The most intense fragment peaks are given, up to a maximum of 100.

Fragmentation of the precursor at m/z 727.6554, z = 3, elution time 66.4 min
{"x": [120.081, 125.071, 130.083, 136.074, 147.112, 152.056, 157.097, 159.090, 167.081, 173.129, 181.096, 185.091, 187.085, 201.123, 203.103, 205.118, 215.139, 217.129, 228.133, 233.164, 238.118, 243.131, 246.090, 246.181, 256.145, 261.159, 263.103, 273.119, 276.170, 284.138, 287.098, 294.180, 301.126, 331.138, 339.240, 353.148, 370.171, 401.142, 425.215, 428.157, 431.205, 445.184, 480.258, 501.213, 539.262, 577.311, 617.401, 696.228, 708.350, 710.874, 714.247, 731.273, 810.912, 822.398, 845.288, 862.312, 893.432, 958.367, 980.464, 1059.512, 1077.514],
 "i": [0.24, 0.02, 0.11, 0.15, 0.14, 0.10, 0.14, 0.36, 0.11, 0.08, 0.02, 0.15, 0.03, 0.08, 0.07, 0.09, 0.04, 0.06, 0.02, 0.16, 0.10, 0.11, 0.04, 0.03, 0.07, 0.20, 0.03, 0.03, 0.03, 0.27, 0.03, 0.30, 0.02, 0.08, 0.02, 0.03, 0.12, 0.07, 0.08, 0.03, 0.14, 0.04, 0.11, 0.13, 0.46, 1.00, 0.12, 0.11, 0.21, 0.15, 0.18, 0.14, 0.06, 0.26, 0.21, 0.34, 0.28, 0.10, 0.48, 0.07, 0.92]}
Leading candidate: SGWNGDNMLEPSANMPWFK
Match probability: 99%
Chemical formula: C97H137N25O29S2
Calculated monoisotopic mass: 2179.9455 Da
Backbone bonds with an ion: 13 of 18
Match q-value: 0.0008
Neutral mass: 2179.944 Da
Order not shown by the fragments: S1-W3, G5-N7, L9-E10
Marked peaks: F immonium = 120.081, y1 = 147.112, internal PS-CO = 157.097, W immonium = 159.090, internal PS-H2O = 167.081, internal PS = 185.091, internal LE-CO = 215.139, internal LE = 243.131, internal NM = 246.090, internal PW-CO = 256.145, internal SAN = 273.119, y2-H2O = 276.170, internal PW = 284.138, internal NGD = 287.098, y2 = 294.180, internal WN = 301.126, b3 = 331.138, internal PSAN = 370.171, internal NGDN = 401.142, b4-NH3 = 428.157, internal PWF = 431.205, b4 = 445.184, y3 = 480.258, internal PSANM = 501.213, y9++ = 539.262, y4 = 577.311, y5 = 708.350, b7-NH3 = 714.247, b7 = 731.273, y6 = 822.398, b8-NH3 = 845.288, b8 = 862.312, y7 = 893.432, b9-NH3 = 958.367, y8 = 980.464, y9-H2O = 1059.512, y9 = 1077.514

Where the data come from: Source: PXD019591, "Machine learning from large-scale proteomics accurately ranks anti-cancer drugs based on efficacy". Sample origin: Homo sapiens. Sample details: material: cancer cell line. Enzyme used for proteolysis: trypsin. Note that the instrument was Q Exactive Plus.